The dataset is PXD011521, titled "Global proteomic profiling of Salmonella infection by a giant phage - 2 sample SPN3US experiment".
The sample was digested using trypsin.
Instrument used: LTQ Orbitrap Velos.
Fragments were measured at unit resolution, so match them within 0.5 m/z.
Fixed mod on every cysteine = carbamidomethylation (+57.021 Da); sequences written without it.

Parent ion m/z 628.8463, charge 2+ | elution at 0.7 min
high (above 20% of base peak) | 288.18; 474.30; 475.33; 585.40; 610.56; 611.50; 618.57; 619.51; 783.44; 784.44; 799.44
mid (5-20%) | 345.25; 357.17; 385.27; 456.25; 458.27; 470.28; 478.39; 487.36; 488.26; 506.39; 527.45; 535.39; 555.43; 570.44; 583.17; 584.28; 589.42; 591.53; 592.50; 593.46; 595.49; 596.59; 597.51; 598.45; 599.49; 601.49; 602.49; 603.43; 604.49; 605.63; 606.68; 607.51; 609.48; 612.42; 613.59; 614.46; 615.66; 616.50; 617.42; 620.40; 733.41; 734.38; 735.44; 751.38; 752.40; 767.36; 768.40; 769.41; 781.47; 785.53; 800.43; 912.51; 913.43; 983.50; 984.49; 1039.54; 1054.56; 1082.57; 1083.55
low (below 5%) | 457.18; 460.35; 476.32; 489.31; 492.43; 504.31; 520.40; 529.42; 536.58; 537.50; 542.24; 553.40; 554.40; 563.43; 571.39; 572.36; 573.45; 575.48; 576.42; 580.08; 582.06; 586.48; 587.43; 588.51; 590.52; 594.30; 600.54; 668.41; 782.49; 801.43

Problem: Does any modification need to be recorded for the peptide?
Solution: The answer is no.

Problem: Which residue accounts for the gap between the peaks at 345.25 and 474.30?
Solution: For a gap of 129.05, the match is glutamate (E), with residue mass 129.04.

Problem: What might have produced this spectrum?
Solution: SITRPLDEAVR (99%)

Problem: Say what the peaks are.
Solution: 345.25 = y3 | 456.25 = y4-H2O | 458.27 = b4 | 474.30 = y4 | 475.33 = y4 isotope | 555.43 = b5 | 585.40 = y10++ | 619.51 = p-H2O++ | 668.41 = b6 | 781.47 = y7-H2O | 783.44 = b7 | 784.44 = b7 isotope | 799.44 = y7 | 800.43 = y7 isotope | 912.51 = b8 | 913.43 = b8 isotope | 983.50 = b9 | 984.49 = b9 isotope | 1039.54 = y9-NH3 | 1082.57 = b10 | 1083.55 = b10 isotope

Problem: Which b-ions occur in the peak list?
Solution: b4, b5, b6, b7, b8, b9 and b10.

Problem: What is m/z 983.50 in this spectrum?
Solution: It is b9 at m/z 983.50: the first 9 residues (SITRPLDEA), charge 1+.

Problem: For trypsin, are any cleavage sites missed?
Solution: No, none.